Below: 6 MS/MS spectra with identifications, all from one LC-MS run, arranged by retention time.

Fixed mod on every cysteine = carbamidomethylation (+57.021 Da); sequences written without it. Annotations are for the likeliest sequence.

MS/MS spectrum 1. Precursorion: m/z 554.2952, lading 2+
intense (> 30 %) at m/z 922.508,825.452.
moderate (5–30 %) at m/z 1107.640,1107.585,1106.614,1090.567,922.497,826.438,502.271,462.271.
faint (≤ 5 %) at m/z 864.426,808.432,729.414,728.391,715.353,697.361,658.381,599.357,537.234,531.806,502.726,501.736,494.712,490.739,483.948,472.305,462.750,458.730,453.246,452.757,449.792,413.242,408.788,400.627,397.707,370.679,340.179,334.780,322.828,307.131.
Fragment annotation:
ion	m/z
y5	599.36
y7	825.45
y8	922.51
b8	864.43
y7-NH3	808.43
y8-NH3^2+	453.25
p	1107.59
Hits: {"NAPPEQARPK": 0.99}
Elemental formula: C47H78N16O15
Share of listed intensity explained: 59%
Source protein: Anthranilate synthase component 1 (trpE, Q9A731)
Location: 364-373
Residues whose order the peaks leave open: N1-A2, P4-E5, Q6-R8, P9-K10

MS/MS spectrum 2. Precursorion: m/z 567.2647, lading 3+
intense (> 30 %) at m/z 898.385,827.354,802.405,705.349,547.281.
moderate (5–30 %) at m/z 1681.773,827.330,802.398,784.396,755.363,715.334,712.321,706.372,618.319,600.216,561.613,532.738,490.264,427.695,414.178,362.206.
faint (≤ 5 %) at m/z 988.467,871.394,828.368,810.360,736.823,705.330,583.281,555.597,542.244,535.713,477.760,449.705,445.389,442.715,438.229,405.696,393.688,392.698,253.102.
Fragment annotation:
ion	m/z
y4	362.21
y6	490.26
y7	547.28
y8	618.32
y9	705.35
y10	802.41
y12	988.47
y16^2+	736.82
b5	583.28
b6	712.32
b7	827.35
b7^2+	414.18
b8	898.39
b8^2+	449.71
y10-H2O	784.40
y10-H2O^2+	392.70
b10-H2O^2+	532.74
int PEEED	600.22
Hits: {"ARPEEEDAPSAGGAAGSK": 0.99}
Elemental formula: C68H110N22O29
Share of listed intensity explained: 76%
Source protein: DNA-binding response regulator (CC_0237, Q9ABJ0)
Location: 119-136
Residues whose order the peaks leave open: A1-R2, P3-E5, G13-A14, A15-K18

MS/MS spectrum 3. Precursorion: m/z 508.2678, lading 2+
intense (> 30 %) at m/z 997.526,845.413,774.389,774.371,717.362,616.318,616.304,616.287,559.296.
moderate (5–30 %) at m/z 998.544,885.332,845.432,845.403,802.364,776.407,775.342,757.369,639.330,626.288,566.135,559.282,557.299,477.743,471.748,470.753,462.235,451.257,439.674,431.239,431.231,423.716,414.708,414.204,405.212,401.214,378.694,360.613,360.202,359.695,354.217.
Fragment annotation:
ion	m/z
y4	360.20
y5	431.24
y7	559.30
y8	616.32
y9	717.36
y10	774.39
y11	845.41
y5-NH3	414.20
y10-NH3	757.37
y10-H2O^2+	378.69
y11-NH3^2+	414.71
y12-H2O^2+	470.75
Hits: {"GLAGTGGAAGAGR": 0.99}
Elemental formula: C40H70N16O15
Share of listed intensity explained: 41%
Source protein: Aminotransferase, class V (CC_2604, Q9A560)
Location: 214-226
Residues whose order the peaks leave open: G1-L2, G7-A8, G10-R13

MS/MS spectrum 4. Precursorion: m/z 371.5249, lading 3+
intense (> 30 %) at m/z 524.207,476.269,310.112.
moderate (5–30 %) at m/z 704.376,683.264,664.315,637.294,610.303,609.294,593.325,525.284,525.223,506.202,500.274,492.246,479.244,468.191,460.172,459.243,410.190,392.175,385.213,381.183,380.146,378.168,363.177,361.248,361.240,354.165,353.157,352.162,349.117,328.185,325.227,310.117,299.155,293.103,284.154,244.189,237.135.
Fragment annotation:
ion	m/z
y3	361.25
y4	476.27
y6	704.38
b3	310.12
b5	524.21
b6	637.29
y4-NH3	459.24
b5-H2O	506.20
a6	609.29
int HV	237.14
int VDL	328.19
int DHV	352.16
Hits: {"GDHVDLDTLK": 0.99}
Elemental formula: C47H77N13O18
Share of listed intensity explained: 49%
Source protein: TonB-dependent receptor (CC_2194, Q9A6A0)
Location: 140-149
Residues whose order the peaks leave open: G1-H3, T8-K10

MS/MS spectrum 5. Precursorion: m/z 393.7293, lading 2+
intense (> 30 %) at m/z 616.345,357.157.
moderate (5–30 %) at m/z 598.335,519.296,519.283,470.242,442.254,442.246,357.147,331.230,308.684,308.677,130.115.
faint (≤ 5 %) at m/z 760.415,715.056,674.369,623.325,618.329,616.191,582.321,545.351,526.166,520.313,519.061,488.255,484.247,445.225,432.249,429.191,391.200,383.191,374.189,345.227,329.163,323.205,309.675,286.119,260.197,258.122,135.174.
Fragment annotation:
ion	m/z
y2	260.20
y3	331.23
y5	519.30
y6	616.35
y6^2+	308.68
int PGM	286.12
int PGMA	357.16
int PGMAI	470.24
Hits: {"AVPGMAIK": 0.95}
Elemental formula: C35H63N9O9S
Share of listed intensity explained: 61%
Source protein: Large ribosomal subunit assembly factor BipA (bipA, Q9AA65)
Location: 235-242
Residues whose order the peaks leave open: A1-V2, G4-M5, I7-K8

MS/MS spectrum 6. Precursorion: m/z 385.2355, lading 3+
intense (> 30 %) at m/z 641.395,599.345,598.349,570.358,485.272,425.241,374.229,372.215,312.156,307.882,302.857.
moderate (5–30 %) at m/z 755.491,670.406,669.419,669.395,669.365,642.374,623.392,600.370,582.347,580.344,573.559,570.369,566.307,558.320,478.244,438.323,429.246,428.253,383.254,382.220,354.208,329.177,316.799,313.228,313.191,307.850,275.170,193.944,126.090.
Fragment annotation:
ion	m/z
y3	275.17
y7	669.42
b3	313.23
b4	428.25
b5	485.27
b6	598.35
b7	669.40
b6-H2O	580.34
a6	570.36
a7	641.40
Hits: {"KLADGLALPAGK": 0.90}
Elemental formula: C52H92N14O15
Share of listed intensity explained: 28%
Residues whose order the peaks leave open: K1-A3, L8-P9, A10-K12

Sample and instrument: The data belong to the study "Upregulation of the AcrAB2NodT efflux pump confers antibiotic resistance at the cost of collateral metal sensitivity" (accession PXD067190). The sample derives from Caulobacter vibrioides. Sample details: material: whole cells (total protein fraction). Cleaved with trypsin. Measurements were performed with timsTOF Pro as the instrument.